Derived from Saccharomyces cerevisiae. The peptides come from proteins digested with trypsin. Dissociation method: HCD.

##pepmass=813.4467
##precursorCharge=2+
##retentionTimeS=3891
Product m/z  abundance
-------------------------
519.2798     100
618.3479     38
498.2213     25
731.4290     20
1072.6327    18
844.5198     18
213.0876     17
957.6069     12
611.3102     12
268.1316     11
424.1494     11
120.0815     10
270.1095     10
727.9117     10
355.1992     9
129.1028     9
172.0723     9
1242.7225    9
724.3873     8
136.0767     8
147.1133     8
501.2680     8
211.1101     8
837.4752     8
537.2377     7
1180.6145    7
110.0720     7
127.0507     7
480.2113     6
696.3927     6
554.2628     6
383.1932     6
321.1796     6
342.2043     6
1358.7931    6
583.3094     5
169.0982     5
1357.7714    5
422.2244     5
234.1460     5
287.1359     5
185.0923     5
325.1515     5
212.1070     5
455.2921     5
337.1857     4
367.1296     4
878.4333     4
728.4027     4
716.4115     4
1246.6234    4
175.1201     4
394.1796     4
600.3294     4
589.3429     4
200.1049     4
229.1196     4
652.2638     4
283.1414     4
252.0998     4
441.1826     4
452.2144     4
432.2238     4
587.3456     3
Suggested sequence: GNPDGLDLLIVPTSSK (confidence 50%); else GNPDGLDILIVPTSSK (confidence 50%)
I/L variants: identical fragment masses.
Peak assignments for the first candidate:
y1-H2O 129.10
y1 147.11
b2 172.07
internal-PD-CO 185.09
internal-PD 213.09
internal-LD 229.12
y2 234.15
b3-NH3 252.10
internal-PDG 270.11
y3 321.18
internal-LDL 342.20
b4-NH3 367.13
internal-PDGL 383.19
y4 422.22
b5-NH3 424.15
internal-LDLL 455.29
internal-PDGLD 498.22
y5-H2O 501.27
y5 519.28
b6-NH3 537.24
b6 554.26
y6-H2O 600.33
internal-PDGLDL 611.31
y6 618.35
b7-NH3 652.26
y14++ 727.91
y7 731.43
y8 844.52
b9-NH3 878.43
y9 957.61
y10 1072.63
y12 1242.72
y13 1357.77